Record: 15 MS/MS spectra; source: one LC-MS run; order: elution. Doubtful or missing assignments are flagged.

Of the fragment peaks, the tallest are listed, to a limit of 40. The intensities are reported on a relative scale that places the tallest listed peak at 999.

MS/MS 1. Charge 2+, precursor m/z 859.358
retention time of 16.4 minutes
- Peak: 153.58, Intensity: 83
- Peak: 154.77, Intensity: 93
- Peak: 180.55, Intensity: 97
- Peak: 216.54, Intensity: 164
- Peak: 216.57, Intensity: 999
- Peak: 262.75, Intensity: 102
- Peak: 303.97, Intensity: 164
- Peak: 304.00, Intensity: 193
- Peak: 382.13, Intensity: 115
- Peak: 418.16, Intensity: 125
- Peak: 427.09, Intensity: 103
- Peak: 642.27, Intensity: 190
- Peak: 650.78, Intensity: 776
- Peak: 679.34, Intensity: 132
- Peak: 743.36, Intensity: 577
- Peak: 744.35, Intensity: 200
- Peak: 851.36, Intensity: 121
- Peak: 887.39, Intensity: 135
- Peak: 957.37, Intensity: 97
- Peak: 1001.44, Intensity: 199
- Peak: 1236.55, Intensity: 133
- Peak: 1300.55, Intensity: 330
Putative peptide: GESGSP(ox)GENGSP(ox)GPM(ox)GPR
Assignment confidence: 0.20
Could also be: GESGSP(ox)GENGSP(ox)GP(ox)MGPR (0.05); GESGSP(ox)GENGSP(ox)GPMGP(ox)R (0.05); something unlisted (0.70)
Explained peaks, taking the likeliest candidate: 650.78 y13²⁺ | 743.36 y7 | 1300.55 y13 | 1001.44 y10 | 642.27 y13-NH3²⁺ | 887.39 y9 | 1236.55 y13-CH4SO | 679.34 y7-CH4SO | 418.16 b5

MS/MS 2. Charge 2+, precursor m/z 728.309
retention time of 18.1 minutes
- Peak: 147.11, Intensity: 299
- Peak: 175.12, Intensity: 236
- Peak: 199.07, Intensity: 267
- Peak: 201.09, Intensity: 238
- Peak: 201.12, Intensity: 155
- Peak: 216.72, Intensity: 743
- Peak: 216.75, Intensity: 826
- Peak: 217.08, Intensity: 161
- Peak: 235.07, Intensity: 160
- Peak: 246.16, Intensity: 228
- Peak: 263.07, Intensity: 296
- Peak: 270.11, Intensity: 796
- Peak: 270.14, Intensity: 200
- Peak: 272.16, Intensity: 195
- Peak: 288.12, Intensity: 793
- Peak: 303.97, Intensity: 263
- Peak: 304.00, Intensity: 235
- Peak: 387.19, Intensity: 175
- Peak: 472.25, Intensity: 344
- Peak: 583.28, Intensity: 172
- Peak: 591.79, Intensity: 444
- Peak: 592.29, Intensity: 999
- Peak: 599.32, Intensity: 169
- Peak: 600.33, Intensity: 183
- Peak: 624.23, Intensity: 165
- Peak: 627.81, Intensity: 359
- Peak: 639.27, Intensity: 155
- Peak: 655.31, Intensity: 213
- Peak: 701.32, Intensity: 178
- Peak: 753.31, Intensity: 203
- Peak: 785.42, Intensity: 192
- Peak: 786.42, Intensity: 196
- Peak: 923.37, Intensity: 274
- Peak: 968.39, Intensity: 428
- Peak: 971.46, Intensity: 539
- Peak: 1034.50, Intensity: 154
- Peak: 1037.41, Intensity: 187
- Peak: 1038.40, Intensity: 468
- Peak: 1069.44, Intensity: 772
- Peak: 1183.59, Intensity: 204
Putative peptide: DTAVTSQNS(ph)PEAR
Assignment confidence: 0.95
Could also be: nothing close
Formula: C54H91N18O27P; Calculated monoisotopic mass: 1454.6039 Da
Explained peaks: 270.11 b3-H2O | 288.12 b3 | 1069.44 y9 | 971.46 y9-H3PO4 | 968.39 y8 | 472.25 y4 | 199.07 b2-H2O | 175.12 y1 | 246.16 y2 | 655.31 y6-H3PO4 | 753.31 y6 | 272.16 internal-TAV | 387.19 b4 | 217.08 b2

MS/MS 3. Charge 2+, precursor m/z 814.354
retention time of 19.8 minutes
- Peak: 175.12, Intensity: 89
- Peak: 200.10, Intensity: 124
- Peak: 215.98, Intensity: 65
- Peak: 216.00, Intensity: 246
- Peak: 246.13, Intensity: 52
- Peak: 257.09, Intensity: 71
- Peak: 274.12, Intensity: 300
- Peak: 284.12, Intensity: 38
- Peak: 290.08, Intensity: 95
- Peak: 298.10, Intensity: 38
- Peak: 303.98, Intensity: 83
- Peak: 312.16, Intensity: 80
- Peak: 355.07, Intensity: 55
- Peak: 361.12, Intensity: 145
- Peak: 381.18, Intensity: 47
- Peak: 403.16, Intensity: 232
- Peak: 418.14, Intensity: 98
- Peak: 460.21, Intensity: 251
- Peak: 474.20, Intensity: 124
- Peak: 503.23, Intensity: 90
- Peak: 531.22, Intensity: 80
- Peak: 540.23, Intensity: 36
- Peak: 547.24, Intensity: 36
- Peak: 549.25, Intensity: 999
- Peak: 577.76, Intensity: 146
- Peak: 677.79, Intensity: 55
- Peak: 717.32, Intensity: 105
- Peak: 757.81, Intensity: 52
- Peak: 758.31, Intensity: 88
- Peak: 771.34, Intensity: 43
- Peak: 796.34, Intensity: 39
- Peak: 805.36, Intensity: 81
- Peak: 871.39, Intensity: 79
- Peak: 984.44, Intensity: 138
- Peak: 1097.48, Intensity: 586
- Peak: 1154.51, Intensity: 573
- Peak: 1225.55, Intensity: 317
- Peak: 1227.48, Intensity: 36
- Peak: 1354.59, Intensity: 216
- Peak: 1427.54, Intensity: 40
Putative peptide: IC(cam)EAGP(ox)P(ox)GPP(ox)GSP(ox)GDR
Assignment confidence: 0.75
Could also be: something unlisted (0.25)
Explained peaks: 549.25 y11²⁺ | 1097.48 y11 | 1154.51 y12 | 1225.55 y13 | 274.12 b2 | 460.21 y4 | 403.16 b3 | 1354.59 y14 | 577.76 y12²⁺ | 361.12 internal-C(cam)EA | 984.44 y10 | 474.20 b4 | 717.32 y7 | 418.14 internal-C(cam)EAG | 290.08 internal-C(cam)E | 503.23 a5 | 175.12 y1 | 758.31 y15²⁺ isotope | 531.22 b5 | 871.39 y9 | 677.79 y14²⁺ | 757.81 y15²⁺ | 246.13 a2 | 381.18 internal-P(ox)P(ox)GP | 796.34 b8-H2O | 284.12 internal-GP(ox)P(ox) | 547.24 y5

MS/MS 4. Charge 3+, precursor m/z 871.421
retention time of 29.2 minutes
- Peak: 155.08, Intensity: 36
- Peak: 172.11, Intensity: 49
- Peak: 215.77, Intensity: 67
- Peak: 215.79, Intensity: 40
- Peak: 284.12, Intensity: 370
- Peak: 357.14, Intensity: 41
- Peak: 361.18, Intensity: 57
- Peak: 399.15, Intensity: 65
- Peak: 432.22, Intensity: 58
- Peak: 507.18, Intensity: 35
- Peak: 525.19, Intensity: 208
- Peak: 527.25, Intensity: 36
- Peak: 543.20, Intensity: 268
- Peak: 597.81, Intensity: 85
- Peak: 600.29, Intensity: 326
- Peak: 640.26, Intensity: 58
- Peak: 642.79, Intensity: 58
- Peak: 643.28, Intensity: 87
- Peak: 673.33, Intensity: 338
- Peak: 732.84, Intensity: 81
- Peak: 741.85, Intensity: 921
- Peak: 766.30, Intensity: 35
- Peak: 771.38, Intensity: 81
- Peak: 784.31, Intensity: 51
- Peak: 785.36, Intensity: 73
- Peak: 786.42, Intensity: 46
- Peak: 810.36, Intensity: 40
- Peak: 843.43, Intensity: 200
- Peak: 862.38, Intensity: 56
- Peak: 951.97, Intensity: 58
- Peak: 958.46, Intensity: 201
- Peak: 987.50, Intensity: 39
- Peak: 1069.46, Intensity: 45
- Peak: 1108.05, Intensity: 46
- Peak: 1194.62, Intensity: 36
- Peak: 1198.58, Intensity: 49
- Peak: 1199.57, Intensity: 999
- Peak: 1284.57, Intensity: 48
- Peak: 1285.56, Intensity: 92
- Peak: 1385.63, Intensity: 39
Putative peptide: unidentified

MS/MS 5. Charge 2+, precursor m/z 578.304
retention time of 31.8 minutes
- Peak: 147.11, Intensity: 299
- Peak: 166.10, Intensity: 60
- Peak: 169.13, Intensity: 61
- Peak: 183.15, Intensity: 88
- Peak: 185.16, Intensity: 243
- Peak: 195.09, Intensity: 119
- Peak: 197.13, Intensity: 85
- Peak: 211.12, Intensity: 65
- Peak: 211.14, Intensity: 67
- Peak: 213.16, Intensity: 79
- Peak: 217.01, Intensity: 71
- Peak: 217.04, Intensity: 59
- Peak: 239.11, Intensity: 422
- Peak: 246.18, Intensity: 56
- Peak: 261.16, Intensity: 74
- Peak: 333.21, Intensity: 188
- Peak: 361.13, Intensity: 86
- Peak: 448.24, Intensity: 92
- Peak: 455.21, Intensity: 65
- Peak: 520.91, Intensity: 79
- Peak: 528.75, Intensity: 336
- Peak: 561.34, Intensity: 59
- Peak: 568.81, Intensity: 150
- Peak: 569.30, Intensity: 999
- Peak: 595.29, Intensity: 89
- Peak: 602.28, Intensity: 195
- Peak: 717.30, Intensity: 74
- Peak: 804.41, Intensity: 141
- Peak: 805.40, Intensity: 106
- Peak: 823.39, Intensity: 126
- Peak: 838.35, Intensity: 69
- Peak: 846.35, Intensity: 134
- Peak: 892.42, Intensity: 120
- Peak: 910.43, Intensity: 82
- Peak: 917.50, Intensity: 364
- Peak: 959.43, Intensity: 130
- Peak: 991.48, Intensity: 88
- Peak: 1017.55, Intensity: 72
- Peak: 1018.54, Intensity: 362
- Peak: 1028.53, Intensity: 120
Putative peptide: HTLN(deam)QIDSVK
Assignment confidence: 0.65
Could also be: HTLNQ(deam)IDSVK (0.35)
Explained peaks, taking the likeliest candidate: 569.30 p-H2O²⁺ | 239.11 b2 | 917.50 y8 | 1018.54 y9 | 147.11 y1 | 333.21 y3 | 804.41 y7 | 823.39 b7 | 892.42 b8-H2O | 448.24 y4 | 595.29 b5 | 991.48 b9-H2O | 910.43 b8 | 211.12 a2 | 246.18 y2

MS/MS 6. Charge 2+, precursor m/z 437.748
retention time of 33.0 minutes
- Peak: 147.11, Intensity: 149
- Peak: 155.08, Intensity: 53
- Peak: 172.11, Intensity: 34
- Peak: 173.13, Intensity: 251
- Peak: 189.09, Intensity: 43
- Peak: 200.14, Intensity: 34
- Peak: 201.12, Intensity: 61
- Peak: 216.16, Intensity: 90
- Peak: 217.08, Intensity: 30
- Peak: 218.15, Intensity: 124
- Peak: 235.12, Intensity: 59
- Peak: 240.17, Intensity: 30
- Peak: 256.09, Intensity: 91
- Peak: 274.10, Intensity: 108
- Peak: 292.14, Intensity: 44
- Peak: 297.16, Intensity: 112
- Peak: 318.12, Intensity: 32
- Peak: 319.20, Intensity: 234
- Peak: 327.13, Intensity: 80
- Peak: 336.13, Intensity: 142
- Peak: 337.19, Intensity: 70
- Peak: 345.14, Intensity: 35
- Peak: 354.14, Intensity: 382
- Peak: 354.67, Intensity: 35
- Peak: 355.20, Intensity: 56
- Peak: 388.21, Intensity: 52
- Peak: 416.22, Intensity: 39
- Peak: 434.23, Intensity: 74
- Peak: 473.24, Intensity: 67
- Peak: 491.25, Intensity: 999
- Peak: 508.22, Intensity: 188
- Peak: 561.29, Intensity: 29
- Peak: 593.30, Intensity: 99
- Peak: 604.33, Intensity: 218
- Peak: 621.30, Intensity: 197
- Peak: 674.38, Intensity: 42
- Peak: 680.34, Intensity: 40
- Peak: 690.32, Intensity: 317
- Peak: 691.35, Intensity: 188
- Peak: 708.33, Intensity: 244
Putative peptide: VTIIDGEK
Assignment confidence: 0.70
Could also be: something unlisted (0.30)
Explained peaks: 173.13 a2 | 147.11 y1 | 201.12 b2 | 388.21 y7²⁺ | 674.38 y6 | 561.29 y5

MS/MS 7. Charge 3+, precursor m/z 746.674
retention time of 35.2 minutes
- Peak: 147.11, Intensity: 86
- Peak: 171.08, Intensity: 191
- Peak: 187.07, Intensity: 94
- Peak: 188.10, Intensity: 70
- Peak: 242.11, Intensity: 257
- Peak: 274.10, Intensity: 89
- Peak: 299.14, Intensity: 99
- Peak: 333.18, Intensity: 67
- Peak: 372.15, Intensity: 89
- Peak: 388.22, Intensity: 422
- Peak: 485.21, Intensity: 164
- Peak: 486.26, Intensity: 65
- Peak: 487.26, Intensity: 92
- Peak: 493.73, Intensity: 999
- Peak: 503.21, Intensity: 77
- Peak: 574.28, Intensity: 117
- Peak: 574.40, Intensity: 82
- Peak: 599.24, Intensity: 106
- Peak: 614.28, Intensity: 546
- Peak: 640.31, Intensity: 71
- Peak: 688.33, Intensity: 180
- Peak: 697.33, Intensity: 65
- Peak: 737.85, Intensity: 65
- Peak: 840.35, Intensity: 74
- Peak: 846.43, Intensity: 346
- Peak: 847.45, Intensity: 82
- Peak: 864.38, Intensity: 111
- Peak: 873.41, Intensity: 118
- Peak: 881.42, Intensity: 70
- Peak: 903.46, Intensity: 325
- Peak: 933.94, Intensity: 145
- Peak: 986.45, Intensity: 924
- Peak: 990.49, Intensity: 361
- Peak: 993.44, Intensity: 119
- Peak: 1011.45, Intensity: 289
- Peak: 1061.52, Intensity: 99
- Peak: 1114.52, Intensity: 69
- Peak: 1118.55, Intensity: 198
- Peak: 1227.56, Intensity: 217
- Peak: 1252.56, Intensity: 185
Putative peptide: GEQGPP(ox)GPAGFP(ox)GAP(ox)GQNGEP(ox)GAK
Assignment confidence: 0.30
Could also be: something unlisted (0.70)
Explained peaks: 493.73 y10²⁺ | 986.45 y10 | 614.28 y13²⁺ | 388.22 y4 | 1011.45 b11 | 242.11 internal-P(ox)GA | 1227.56 y13 | 171.08 internal-P(ox)G | 1252.56 b14 | 688.33 y7 | 933.94 y20²⁺ | 993.44 b11-H2O | 873.41 y9 | 574.28 y6 | 864.38 b10 | 599.24 internal-P(ox)GQNGE | 299.14 internal-P(ox)GQ | 187.07 b2 | 372.15 b4 | 147.11 y1 | 1114.52 y12

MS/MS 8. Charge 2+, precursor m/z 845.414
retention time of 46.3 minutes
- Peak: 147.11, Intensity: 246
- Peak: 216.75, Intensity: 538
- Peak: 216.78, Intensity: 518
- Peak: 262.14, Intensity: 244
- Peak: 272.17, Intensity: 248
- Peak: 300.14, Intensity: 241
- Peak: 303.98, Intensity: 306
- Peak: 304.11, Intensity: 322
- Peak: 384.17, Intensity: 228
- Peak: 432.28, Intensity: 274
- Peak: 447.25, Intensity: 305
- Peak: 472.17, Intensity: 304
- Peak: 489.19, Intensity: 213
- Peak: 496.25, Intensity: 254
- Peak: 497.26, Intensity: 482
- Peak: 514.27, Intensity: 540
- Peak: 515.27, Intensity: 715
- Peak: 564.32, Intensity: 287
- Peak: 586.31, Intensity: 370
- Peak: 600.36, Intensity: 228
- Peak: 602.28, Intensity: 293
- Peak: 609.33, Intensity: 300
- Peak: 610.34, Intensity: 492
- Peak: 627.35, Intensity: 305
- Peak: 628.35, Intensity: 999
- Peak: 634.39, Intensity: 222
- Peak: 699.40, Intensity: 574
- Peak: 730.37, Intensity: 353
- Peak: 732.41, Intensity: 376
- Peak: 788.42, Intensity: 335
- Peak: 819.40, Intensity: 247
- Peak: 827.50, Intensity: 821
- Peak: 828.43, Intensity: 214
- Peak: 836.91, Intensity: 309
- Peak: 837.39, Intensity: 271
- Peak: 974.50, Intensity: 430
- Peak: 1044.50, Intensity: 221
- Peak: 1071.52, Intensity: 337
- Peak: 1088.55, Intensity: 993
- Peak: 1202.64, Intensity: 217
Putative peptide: TSDANINWNNLK(cam)DK
Assignment confidence: 0.75
Could also be: something unlisted (0.25)
Explained peaks: 1088.55 y8 | 974.50 y7 | 1071.52 y8-NH3 | 788.42 y6 | 304.11 b3 | 836.91 p-NH3²⁺ | 447.25 y3 | 472.17 b5-NH3 | 602.28 b6 | 147.11 y1 | 262.14 y2 | 489.19 b5

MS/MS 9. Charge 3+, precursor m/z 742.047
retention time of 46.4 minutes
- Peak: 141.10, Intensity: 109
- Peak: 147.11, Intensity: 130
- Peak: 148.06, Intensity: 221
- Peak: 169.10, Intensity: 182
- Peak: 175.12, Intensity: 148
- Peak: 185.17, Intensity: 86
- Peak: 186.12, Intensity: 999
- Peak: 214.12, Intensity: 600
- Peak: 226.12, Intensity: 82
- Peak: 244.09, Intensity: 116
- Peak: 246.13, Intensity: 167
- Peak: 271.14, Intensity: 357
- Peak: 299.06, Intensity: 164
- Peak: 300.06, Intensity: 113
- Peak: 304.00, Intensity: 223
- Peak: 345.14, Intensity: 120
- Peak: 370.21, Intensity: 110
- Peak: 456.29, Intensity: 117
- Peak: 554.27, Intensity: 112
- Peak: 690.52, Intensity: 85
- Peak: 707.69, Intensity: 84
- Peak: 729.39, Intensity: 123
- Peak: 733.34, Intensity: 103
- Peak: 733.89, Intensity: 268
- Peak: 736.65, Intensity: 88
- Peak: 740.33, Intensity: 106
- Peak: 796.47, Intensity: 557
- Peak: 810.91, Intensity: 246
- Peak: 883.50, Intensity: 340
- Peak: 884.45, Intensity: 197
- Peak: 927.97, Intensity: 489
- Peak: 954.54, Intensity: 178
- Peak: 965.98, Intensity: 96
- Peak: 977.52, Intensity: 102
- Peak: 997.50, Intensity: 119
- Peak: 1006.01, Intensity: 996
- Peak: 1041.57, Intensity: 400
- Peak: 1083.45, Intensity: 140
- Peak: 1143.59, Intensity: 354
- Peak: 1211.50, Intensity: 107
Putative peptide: NVGVSFYADKPEVTQEQK(cam)K
Assignment confidence: 0.35
Could also be: something unlisted (0.65)
Explained peaks: 186.12 a2 | 1006.01 y17²⁺ | 214.12 b2 | 927.97 y15²⁺ | 271.14 b3 | 1143.59 y9 | 810.91 y13²⁺ | 884.45 y14²⁺ | 147.11 y1 | 729.39 y12²⁺ | 997.50 y17-NH3²⁺ | 370.21 b4

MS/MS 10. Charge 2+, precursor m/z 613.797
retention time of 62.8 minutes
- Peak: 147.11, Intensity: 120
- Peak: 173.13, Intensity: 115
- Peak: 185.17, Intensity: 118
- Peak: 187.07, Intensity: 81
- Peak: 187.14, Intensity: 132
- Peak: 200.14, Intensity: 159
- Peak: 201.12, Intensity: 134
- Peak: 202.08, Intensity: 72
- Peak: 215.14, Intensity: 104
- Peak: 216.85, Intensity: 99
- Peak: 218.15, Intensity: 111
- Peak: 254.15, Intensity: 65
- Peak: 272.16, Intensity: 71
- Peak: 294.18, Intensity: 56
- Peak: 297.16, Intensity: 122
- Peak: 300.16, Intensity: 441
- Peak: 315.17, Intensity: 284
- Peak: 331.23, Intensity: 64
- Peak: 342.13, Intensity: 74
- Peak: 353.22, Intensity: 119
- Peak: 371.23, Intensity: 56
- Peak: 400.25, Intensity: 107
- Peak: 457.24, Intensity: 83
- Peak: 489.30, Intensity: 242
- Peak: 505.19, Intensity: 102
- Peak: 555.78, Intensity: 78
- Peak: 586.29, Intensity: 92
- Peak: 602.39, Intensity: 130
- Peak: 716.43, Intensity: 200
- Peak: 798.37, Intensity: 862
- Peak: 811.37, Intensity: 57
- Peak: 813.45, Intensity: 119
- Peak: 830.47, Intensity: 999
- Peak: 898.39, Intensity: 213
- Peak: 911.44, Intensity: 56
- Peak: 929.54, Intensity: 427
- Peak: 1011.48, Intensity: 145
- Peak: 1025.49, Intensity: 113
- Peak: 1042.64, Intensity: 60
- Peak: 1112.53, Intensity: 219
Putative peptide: EGYC(cam)NLQTLK as its M+1 isotope
Assignment confidence: 0.80
Could also be: something unlisted (0.20)
Explained peaks: 489.30 y4 | 716.43 y6 | 602.39 y5 | 147.11 y1 | 187.07 b2

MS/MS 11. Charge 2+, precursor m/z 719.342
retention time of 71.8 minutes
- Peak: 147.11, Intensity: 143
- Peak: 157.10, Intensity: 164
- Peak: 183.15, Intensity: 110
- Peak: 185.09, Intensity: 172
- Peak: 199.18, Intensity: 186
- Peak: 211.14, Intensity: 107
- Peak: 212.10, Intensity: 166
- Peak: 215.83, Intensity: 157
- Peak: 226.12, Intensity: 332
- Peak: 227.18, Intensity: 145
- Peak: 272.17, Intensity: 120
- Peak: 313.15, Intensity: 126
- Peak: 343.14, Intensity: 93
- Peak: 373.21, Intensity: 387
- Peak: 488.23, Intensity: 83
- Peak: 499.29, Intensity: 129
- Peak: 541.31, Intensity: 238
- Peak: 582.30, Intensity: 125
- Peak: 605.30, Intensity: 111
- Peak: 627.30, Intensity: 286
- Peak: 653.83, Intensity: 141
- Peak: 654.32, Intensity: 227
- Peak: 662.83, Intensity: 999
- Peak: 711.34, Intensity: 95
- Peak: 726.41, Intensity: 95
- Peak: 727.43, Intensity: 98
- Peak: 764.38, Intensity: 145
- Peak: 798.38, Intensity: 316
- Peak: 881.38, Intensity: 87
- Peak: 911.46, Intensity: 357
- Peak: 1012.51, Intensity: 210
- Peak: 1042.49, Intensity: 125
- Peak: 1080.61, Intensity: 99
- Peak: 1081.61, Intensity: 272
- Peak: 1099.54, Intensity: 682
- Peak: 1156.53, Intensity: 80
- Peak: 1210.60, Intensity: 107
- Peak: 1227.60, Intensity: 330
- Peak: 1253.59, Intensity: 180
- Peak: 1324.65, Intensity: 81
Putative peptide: PSPNMFYIDPEK
Assignment confidence: 0.99
Could also be: nothing close
Formula: C66H96N14O20S; Calculated monoisotopic mass: 1436.6646 Da; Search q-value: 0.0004
Explained peaks: 373.21 y3 | 911.46 y7 | 627.30 y10²⁺ | 1253.59 y10 | 185.09 b2 | 157.10 a2 | 764.38 y6 | 147.11 y1 | 1042.49 y8 | 343.14 internal-PNM | 488.23 y4 | 1156.53 y9

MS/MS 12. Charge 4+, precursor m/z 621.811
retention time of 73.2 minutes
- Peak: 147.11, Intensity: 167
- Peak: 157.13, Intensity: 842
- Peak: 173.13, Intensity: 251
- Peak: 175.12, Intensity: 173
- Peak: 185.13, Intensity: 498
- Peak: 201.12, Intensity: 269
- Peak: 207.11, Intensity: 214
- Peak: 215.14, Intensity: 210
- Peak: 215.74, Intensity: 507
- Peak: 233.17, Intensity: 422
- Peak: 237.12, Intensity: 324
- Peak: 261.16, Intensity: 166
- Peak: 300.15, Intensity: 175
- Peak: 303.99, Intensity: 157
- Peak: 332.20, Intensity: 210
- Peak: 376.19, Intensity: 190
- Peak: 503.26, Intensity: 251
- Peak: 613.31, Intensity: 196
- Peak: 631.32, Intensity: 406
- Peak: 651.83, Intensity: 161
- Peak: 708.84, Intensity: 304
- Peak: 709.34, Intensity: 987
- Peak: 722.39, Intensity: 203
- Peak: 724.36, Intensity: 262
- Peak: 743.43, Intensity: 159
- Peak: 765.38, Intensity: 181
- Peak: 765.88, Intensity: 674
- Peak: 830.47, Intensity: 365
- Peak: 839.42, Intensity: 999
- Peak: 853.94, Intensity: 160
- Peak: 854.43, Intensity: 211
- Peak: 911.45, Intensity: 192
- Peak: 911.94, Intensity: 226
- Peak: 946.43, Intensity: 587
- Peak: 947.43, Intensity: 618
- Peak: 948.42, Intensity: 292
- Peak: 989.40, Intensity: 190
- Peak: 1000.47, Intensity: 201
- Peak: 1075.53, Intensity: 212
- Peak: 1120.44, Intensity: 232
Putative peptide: FSDLSLN(deam)GPQDHSHLLYSTVPR
Assignment confidence: 0.45
Could also be: something unlisted (0.55)
Explained peaks: 207.11 a2 | 722.39 y6 | 911.45 y16²⁺ | 175.12 y1 | 853.94 y15²⁺

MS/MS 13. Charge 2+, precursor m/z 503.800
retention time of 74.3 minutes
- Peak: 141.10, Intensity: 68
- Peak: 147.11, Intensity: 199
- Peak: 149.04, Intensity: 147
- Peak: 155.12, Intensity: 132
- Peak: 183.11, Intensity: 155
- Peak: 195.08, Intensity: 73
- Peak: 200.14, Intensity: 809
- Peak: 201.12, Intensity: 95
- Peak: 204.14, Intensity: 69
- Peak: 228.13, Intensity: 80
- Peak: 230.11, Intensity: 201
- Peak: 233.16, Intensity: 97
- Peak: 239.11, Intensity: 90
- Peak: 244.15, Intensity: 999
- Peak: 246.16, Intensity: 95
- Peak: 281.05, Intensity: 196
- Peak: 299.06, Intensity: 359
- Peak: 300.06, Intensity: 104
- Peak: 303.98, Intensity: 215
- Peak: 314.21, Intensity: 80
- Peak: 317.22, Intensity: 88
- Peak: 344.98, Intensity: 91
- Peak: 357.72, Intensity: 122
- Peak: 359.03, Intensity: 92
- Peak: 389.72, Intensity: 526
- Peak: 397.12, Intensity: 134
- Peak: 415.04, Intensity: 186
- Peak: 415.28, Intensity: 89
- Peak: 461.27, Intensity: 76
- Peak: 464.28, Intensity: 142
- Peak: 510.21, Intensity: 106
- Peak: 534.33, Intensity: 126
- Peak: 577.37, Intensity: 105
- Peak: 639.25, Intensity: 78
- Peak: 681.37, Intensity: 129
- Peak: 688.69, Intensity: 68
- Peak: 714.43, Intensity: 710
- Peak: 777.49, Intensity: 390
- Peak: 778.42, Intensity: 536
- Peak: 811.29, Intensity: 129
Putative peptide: TQSIIFLGK
Assignment confidence: 0.90
Could also be: nothing close
Formula: C47H79N11O13; Calculated monoisotopic mass: 1005.5859 Da; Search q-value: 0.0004; Peptide ends: one end was not made by the enzyme
Explained peaks: 777.49 y7 | 230.11 b2 | 147.11 y1 | 464.28 y4 | 577.37 y5 | 317.22 y3 | 204.14 y2

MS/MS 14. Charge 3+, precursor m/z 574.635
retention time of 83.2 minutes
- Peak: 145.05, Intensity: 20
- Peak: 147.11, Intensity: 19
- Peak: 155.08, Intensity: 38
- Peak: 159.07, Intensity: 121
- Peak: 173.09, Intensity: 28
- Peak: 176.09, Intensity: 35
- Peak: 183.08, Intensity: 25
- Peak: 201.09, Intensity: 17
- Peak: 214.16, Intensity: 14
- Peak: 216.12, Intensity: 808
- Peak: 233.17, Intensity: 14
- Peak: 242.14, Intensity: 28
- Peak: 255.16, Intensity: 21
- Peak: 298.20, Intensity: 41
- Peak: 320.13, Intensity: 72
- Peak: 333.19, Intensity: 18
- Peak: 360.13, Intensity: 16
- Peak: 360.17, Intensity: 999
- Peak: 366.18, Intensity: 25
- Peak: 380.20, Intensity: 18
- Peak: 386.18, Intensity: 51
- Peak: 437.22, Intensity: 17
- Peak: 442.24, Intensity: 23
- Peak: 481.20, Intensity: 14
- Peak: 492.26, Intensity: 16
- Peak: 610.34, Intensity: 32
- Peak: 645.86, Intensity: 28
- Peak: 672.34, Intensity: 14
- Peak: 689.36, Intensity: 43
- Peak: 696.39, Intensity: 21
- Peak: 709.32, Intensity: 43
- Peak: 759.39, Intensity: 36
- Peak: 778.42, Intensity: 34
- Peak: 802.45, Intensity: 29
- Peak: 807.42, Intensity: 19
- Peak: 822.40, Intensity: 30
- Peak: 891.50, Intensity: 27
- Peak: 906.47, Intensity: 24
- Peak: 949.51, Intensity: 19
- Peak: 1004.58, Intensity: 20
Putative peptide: EAETASQLLNDFVRK as its M+1 isotope
Assignment confidence: 0.90
Could also be: nothing close
Formula: C74H121N21O26; Calculated monoisotopic mass: 1719.8792 Da; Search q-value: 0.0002
Explained peaks: 778.42 y6 | 610.34 y10²⁺ | 645.86 y11²⁺ | 173.09 a2 | 891.50 y7 | 183.08 b2-H2O | 696.39 y12²⁺ | 1004.58 y8 | 147.11 y1 | 201.09 b2

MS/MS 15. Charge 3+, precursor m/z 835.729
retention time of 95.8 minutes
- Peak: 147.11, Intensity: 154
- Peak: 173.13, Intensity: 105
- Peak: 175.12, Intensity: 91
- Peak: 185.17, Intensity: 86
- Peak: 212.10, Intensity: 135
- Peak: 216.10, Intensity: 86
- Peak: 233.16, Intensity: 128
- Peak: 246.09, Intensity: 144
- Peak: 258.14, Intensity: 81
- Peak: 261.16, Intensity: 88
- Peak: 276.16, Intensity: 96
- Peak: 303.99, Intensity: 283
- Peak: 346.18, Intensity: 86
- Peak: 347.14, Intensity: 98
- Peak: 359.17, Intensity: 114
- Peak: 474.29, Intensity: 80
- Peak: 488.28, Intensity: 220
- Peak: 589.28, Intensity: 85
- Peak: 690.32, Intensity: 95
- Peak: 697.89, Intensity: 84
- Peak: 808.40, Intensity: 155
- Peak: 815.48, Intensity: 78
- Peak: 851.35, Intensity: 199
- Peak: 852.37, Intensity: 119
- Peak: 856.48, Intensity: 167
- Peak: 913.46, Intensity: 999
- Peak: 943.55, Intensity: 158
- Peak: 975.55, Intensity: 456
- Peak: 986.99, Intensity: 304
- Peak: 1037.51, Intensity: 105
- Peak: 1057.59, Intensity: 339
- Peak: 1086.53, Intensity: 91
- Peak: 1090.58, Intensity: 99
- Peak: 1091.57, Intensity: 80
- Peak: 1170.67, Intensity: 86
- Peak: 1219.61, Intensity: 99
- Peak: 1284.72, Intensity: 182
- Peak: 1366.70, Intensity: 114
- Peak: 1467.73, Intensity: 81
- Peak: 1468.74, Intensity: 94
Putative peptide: ADMNTFPNFTFEDPKFEVVEK
Assignment confidence: 0.99
Could also be: nothing close
Formula: C115H165N25O36S; Calculated monoisotopic mass: 2504.1570 Da; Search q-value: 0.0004
Explained peaks: 913.46 y15²⁺ | 975.55 y8 | 986.99 y16²⁺ | 488.28 y8²⁺ | 147.11 y1 | 246.09 internal-MN | 212.10 internal-PN | 1366.70 y11 | 359.17 internal-FPN | 1037.51 y17²⁺ | 1090.58 y9 | 347.14 internal-MNT | 276.16 y2 | 1468.74 y12 isotope | 346.18 internal-TFP | 216.10 internal-NT | 1467.73 y12 | 258.14 y2-H2O | 474.29 y4

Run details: The biological source of the sample is Bos taurus. Sample details: material: testes parenchyma. Digestion enzyme: trypsin. Instrument: Q Exactive; fragmentation: HCD.